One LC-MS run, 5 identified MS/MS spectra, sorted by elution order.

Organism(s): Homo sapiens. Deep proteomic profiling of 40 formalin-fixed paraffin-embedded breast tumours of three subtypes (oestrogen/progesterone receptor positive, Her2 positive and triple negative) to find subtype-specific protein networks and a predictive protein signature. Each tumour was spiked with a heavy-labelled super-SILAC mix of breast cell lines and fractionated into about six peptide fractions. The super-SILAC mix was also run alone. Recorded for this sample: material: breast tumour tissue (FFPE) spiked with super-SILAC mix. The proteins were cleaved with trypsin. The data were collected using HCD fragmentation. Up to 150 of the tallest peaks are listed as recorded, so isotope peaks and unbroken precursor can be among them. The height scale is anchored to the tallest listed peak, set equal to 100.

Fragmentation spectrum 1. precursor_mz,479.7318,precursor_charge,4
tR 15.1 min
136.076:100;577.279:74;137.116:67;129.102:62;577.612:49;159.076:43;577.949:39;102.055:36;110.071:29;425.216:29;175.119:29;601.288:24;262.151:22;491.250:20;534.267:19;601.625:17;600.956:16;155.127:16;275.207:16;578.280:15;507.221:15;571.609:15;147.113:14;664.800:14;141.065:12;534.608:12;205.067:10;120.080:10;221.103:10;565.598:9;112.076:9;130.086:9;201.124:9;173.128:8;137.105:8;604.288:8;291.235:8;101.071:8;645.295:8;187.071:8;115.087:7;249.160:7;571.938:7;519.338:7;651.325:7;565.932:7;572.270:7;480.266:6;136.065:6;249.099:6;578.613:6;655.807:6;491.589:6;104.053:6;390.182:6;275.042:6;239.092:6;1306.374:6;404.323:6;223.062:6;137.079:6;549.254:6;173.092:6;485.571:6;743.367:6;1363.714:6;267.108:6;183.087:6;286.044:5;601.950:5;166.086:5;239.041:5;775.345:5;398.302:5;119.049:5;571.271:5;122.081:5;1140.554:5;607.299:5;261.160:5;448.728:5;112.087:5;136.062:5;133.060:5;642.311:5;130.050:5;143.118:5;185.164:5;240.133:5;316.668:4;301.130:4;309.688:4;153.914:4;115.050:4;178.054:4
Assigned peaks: y1 at 175.119; y2 at 262.151; y3 at 425.216; y5 at 645.295; y11^3 at 491.250; y12^3 at 534.267; y13^3 at 577.279; y14^3 at 600.956; b2 at 187.071; y8-H2O^2 at 507.221; b11-H2O^2 at 655.807; a2 at 159.076; imm Q at 101.071; imm E at 102.055; imm R-NH3 at 112.087; imm Y at 136.076; imm Y iso1 at 137.079; y11^3 iso1 at 491.589; y13^3 iso1 at 577.612; y13^3 iso2 at 577.949; y13^3 iso3 at 578.280; y14^3 iso1 at 601.288; y14^3 iso2 at 601.625
Possible sequences:
- DAEEKRRQEEGYYSR [99%]

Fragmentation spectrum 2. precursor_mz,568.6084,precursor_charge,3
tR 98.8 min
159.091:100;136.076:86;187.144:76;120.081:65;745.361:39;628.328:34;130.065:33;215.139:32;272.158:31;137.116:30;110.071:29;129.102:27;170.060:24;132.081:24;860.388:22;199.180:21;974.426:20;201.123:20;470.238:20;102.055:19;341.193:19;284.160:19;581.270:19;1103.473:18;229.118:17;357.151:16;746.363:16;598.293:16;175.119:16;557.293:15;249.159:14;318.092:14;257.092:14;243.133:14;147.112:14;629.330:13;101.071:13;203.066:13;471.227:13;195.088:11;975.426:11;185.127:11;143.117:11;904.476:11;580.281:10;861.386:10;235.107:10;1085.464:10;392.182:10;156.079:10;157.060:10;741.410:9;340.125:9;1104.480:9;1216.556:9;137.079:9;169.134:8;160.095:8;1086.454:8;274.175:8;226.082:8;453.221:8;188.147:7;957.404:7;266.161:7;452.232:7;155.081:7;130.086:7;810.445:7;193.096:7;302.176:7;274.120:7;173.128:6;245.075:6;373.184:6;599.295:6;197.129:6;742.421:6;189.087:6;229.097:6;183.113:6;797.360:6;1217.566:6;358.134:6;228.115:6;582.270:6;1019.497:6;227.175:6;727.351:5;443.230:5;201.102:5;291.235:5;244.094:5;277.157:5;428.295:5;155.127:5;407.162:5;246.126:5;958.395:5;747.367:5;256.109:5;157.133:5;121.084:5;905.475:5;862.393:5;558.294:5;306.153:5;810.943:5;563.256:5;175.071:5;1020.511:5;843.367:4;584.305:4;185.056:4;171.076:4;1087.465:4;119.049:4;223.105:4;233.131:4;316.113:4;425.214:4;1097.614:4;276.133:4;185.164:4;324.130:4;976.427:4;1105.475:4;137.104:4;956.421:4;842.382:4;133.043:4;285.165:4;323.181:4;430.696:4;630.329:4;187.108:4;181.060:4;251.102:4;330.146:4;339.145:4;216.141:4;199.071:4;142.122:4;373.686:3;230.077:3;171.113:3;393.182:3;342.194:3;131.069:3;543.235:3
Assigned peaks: y1 at 147.112; y3 at 341.193; y4 at 470.238; y5 at 598.293; y6 at 745.361; y6^2 at 373.184; y7 at 860.388; y7^2 at 430.696; y8 at 974.426; y9 at 1103.473; y10 at 1216.556; b2 at 274.120; y1-H2O at 129.102; y1-NH3 at 130.086; y2-H2O at 266.161; y3-H2O at 323.181; y5-H2O at 580.281; y5-NH3 at 581.270; y6-H2O at 727.351; y7-H2O at 842.382; y7-NH3 at 843.367; y8-H2O at 956.421; y8-NH3 at 957.404; y9-H2O at 1085.464; y9-NH3 at 1086.454; y9-H2O^2 at 543.235; b2-H2O at 256.109; b3-H2O at 357.151; a2 at 246.126; int EGH at 324.130; imm Q at 101.071; imm E at 102.055; imm H at 110.071; imm F at 120.081; imm W at 159.091; imm F iso1 at 121.084; imm W iso1 at 160.095; y3 iso1 at 342.194; y6^2 iso1 at 373.686; y5-NH3 iso1 at 582.270; y5 iso1 at 599.295; y6 iso1 at 746.363; y6 iso2 at 747.367; y7 iso1 at 861.386; y7 iso2 at 862.393; y8 iso1 at 975.426; y8 iso2 at 976.427; y9-NH3 iso1 at 1087.465; y9 iso1 at 1104.480; y9 iso2 at 1105.475; y10 iso1 at 1217.566
Possible sequences:
- WSTIIENN[+0.9840]FQEGHK [98%]

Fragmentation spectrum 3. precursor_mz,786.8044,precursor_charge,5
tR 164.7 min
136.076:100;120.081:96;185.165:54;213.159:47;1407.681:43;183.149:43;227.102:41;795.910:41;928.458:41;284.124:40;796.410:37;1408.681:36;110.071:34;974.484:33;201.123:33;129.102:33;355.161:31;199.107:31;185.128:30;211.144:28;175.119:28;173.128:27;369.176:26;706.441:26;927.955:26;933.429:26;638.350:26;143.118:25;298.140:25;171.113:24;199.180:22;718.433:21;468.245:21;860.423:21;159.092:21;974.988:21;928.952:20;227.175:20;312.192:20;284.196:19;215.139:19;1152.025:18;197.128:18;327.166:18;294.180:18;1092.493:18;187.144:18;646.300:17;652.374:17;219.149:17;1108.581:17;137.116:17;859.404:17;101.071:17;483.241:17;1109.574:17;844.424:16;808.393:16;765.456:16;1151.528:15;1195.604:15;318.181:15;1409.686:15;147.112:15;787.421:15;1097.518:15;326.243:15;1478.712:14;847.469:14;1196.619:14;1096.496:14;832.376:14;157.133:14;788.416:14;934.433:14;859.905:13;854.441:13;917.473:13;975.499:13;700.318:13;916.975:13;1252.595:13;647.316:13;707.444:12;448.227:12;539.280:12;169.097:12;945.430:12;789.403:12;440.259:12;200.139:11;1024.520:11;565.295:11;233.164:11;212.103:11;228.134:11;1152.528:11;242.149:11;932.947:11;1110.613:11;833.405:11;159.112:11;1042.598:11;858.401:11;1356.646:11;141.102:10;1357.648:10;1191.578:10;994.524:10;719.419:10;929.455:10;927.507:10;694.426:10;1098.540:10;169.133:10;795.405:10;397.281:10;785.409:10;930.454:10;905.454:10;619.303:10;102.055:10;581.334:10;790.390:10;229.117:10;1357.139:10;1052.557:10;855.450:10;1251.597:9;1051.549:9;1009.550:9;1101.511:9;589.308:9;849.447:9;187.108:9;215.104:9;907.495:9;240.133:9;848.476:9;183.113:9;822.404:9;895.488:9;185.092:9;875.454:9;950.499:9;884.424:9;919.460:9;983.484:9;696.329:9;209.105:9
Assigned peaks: y1 at 175.119; y4 at 483.241; y5 at 646.300; y6 at 832.376; y7 at 933.429; y8 at 1096.496; y11 at 1407.681; y12 at 1478.712; y13^2 at 808.393; y16^2 at 927.955; y20^2 at 1151.528; y22^2 at 1251.597; y24^2 at 1356.646; y25^3 at 928.458; b2 at 213.159; b3 at 326.243; b4 at 397.281; b8 at 765.456; b34^3 at 1195.604; y9-H2O at 1191.578; y10-NH3^2 at 647.316; y19-NH3^2 at 1092.493; a2 at 185.165; int PAA at 240.133; int AAV at 242.149; int PEG at 284.124; int PIT-H2O at 294.180; int APE at 298.140; int PIT at 312.192; int PEGA at 355.161; int APEA at 369.176; int PAAHA at 448.227; int PEAAV at 468.245; int PEAAVP at 565.295; imm E at 102.055; imm H at 110.071; imm Y at 136.076; imm W at 159.092; y7 iso1 at 934.433; y20^2 iso1 at 1152.025; y20^2 iso2 at 1152.528; y24^2 iso1 at 1357.139; y24^2 iso2 at 1357.648; y11 iso1 at 1408.681; y11 iso2 at 1409.686
Possible sequences:
- VILAPEAAVPEGAPITVTC[+57.0215]ADPAAHAPTLYTWYHNGR [99%]

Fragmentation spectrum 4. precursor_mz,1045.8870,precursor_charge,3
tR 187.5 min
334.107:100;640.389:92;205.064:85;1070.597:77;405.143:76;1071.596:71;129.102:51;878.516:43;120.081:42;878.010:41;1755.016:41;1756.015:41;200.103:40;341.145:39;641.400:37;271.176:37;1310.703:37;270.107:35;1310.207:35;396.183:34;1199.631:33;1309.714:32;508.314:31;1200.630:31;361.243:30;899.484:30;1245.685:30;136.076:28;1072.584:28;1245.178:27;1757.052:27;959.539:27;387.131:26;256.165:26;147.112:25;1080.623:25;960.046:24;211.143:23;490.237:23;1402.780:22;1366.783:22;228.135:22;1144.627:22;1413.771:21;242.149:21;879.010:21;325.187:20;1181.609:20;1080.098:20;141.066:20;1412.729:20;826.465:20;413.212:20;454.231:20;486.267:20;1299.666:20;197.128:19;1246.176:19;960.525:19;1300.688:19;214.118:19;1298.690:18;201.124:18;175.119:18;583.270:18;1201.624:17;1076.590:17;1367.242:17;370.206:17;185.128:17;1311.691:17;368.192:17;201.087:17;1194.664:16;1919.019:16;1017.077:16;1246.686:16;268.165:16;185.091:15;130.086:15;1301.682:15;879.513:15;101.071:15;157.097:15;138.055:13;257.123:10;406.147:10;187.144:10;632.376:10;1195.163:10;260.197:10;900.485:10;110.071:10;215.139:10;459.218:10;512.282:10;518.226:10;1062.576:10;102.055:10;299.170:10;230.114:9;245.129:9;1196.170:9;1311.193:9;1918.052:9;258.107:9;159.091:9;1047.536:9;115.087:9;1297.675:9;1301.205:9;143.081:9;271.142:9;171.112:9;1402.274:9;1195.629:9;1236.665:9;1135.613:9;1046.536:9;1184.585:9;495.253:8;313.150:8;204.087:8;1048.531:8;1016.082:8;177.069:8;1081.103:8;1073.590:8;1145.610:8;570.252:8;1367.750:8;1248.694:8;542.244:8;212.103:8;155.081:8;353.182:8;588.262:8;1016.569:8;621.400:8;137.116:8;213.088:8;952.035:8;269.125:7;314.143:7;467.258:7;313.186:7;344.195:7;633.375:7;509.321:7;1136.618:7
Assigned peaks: y1 at 147.112; y2 at 260.197; y3 at 361.243; y4 at 508.314; y5 at 621.400; y15 at 1755.016; y15^2 at 878.010; y16 at 1918.052; y16^2 at 959.539; y17^2 at 1016.082; y18^2 at 1080.098; y20^2 at 1194.664; y21^2 at 1245.178; y22^2 at 1309.714; b2 at 205.064; b3 at 334.107; b4 at 405.143; b5 at 518.226; y1-H2O at 129.102; y1-NH3 at 130.086; y19-NH3^2 at 1135.613; y21-NH3^2 at 1236.665; y22-H2O^2 at 1300.688; y22-NH3^2 at 1301.205; b2-CH4SO at 141.066; b3-CH4SO at 270.107; b4-CH4SO at 341.145; b4-H2O at 387.131; b5-CH4SO at 454.231; b6-CH4SO at 583.270; a2 at 177.069; int GEA at 258.107; int PNL at 325.187; int QQL at 370.206; int TTQQ at 459.218; imm Q at 101.071; imm E at 102.055; imm F at 120.081; imm Y at 136.076; b4 iso1 at 406.147; y4 iso1 at 509.321; y15^2 iso1 at 878.516; y15^2 iso2 at 879.010; y15^2 iso3 at 879.513; y16^2 iso1 at 960.046; y20^2 iso1 at 1195.163; y21^2 iso1 at 1245.685; y22^2 iso1 at 1310.207; y22^2 iso2 at 1310.703; y15 iso1 at 1756.015
Possible sequences:
- M[+15.9949]GEAIETTQQLYPSLLERNPNLLFTLK [99%]

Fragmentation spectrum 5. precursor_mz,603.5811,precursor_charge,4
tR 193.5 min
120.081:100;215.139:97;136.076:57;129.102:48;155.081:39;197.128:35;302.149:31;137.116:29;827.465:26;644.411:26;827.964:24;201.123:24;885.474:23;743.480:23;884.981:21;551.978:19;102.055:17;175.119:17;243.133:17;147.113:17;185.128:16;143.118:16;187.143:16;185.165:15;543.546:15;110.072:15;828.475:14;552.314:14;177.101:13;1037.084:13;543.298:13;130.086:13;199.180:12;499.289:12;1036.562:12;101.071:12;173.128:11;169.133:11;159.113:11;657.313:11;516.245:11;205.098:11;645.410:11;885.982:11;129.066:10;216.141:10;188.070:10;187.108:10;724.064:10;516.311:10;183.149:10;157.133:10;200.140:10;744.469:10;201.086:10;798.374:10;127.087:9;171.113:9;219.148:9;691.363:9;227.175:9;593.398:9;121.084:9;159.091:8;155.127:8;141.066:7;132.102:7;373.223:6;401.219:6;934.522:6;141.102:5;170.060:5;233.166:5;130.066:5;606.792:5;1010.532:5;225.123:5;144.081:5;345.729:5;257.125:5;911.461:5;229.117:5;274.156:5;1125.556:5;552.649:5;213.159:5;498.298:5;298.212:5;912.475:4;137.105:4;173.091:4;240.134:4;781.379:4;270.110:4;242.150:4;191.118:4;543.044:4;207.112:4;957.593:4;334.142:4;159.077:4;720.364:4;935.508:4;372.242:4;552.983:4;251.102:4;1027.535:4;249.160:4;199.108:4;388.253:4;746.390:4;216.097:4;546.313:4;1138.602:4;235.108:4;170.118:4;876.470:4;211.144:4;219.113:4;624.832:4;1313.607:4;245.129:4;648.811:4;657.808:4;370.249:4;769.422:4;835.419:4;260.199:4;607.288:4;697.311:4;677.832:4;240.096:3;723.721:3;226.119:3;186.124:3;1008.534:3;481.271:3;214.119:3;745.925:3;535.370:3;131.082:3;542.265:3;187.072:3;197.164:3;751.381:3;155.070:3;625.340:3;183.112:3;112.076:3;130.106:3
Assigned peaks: y1 at 147.113; y2 at 260.199; y3 at 388.253; y4 at 516.311; y5 at 644.411; y6 at 743.480; y6^2 at 372.242; y8 at 957.593; y12^2 at 745.925; y13^2 at 827.465; y13^3 at 551.978; y14^2 at 884.981; y15^2 at 934.522; y17^2 at 1036.562; y17^3 at 691.363; y18^3 at 723.721; y18^4 at 543.044; b2 at 243.133; y1-H2O at 129.102; y1-NH3 at 130.086; y4-H2O at 498.298; y4-NH3 at 499.289; y14-NH3^2 at 876.470; y17-H2O^2 at 1027.535; b2-H2O at 225.123; a1 at 102.055; a2 at 215.139; int PGF at 302.149; int PGFV at 401.219; int PGFVN[+0.9840] at 516.245; imm Q at 101.071; imm F at 120.081; imm Y at 136.076; imm F iso1 at 121.084; y1-H2O iso1 at 130.106; a2 iso1 at 216.141; y13^3 iso1 at 552.314; y13^3 iso2 at 552.649; y13^3 iso3 at 552.983; y5 iso1 at 645.410; y13^2 iso1 at 827.964
Possible sequences:
- ELPGFVN[+0.9840]YRTFETIVKQQIK [99%]